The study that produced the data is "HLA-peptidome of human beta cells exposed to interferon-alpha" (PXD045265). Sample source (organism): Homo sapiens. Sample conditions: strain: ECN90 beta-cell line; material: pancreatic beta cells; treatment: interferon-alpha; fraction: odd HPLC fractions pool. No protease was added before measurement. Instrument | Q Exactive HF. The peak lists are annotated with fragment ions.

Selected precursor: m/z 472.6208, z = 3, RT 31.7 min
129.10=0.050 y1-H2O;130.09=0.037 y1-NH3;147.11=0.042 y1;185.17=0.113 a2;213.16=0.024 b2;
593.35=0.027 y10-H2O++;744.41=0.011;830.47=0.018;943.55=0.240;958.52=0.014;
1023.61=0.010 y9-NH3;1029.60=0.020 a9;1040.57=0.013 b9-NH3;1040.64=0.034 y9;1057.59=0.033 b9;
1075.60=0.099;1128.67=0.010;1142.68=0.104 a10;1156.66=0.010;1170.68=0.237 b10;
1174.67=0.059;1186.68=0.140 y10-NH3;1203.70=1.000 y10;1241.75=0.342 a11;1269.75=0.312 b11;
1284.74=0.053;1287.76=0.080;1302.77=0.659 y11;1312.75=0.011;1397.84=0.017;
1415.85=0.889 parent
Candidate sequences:
* LVYQSRRGPLVK, 0.99
Molecular formula: C64H110N20O16; Precursor mass error: -0.2 ppm; Matched intensity: 87%; Bonds covered: 6 of 11; From protein: Galectin-3-binding protein (LGALS3BP, Q08380); Order not fixed by the main ion series: Q4-P9